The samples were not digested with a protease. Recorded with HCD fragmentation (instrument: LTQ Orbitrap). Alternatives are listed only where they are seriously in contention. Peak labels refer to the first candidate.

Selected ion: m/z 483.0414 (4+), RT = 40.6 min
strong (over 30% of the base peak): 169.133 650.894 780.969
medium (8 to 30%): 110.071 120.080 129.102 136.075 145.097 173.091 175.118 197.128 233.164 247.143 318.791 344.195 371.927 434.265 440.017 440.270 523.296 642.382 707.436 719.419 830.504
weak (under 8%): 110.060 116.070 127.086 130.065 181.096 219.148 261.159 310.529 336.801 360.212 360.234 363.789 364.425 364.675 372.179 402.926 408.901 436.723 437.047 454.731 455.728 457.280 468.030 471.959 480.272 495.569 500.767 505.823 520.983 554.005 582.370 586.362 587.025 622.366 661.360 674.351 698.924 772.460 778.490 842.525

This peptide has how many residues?
A total of 17 residues.

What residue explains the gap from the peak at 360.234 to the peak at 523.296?
Delta = 163.062; match: tyrosine (Y) (residue mass 163.063).

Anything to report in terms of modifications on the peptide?
No, nothing to report.

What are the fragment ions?
175.118 = y1; 360.234 = y3; 523.296 = y4; 622.366 = y5; 719.419 = y6; 360.212 = y6^2+; 650.894 = y11^2+; 434.265 = y11^3+; 707.436 = y12^2+; 471.959 = y12^3+; 780.969 = y13^2+; 520.983 = y13^3+; 830.504 = y14^2+; 554.005 = y14^3+; 586.362 = y15^3+; 440.017 = y15^4+; 173.091 = b2; 642.382 = y11-17^2+; 698.924 = y12-17^2+; 772.460 = y13-17^2+; 145.097 = a2; 169.133 = int PV-28; 197.128 = int PV; 219.148 = int VF-28; 233.164 = int FI-28; 247.143 = int VF; 261.159 = int FI; 344.195 = int PVF; 457.280 = int PVFI; 582.370 = int PLRSK; 120.080 = immonium F; 136.075 = immonium Y; 440.270 = y15^4+ isotope

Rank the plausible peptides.
  ATPVFIPLRSKPVYGKR	99%